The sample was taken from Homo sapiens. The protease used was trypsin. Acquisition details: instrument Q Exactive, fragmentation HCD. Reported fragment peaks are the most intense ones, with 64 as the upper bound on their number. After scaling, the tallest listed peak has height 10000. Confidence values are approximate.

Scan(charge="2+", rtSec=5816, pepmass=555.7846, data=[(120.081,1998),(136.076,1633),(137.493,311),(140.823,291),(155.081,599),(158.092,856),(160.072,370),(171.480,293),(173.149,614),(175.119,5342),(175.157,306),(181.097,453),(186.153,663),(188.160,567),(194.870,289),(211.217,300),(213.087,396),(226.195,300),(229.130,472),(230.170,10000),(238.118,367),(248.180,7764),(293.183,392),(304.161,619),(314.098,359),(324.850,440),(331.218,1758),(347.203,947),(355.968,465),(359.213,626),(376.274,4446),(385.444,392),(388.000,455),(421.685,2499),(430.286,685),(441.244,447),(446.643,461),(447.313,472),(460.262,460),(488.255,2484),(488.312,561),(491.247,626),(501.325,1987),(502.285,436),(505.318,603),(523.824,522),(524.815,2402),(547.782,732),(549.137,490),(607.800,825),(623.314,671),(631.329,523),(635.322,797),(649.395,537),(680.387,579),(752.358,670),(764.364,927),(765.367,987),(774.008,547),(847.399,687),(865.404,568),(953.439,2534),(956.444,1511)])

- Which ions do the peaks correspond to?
  120.081: F immonium | 158.092: y1-NH3 | 175.119: y1 | 229.130: y2-NH3 | 230.170: whole tag | 331.218: a1 | 347.203: y3 | 359.213: b1 | 460.262: a2 | 488.255: b2 | 623.314: y5 | 635.322: b3 | 752.358: y6 | 764.364: b4 | 847.399: b5-H2O

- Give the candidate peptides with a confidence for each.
  1) [TMT6plex]-EEFETAR (confidence 99%)

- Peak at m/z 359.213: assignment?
  The peak at m/z 359.213 is assigned to b1, which represents the first residue (E), charge 1+.

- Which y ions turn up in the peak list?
  y1, y3, y5 and y6.